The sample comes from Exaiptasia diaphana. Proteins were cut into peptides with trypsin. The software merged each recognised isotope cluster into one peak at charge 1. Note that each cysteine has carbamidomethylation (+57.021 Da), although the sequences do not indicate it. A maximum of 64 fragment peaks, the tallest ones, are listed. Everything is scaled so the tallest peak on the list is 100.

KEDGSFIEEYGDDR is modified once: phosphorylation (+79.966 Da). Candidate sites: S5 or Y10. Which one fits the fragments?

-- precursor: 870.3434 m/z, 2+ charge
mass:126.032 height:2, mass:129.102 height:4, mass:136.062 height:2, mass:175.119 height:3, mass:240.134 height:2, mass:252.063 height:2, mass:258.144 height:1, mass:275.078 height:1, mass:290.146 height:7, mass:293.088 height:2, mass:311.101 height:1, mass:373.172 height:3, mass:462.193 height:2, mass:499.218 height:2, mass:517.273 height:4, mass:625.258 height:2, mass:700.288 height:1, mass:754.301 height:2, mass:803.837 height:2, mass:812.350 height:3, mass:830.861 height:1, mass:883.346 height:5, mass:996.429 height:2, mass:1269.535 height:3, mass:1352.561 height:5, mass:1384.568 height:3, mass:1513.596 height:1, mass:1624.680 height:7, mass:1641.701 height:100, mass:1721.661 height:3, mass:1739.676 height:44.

The residue carrying it is S5: KEDGS(ph)FIEEYGDDR. Fits S5, not Y10: y6 at 754.301, y7 at 883.346 and y8 at 996.429.

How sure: near certain
Assignments: 1739.676 precursor | 290.146 y2 | 1352.561 b12-H3PO4 | 883.346 y7 | 1384.568 y12-H3PO4 | 175.119 y1 | 1269.535 y11-H3PO4 | 373.172 b3 | 754.301 y6 | 996.429 y8 | 499.218 b5-H3PO4 | 462.193 y4 | 240.134 b2-H2O | 625.258 y5 | 1513.596 y13-H3PO4 | 258.144 b2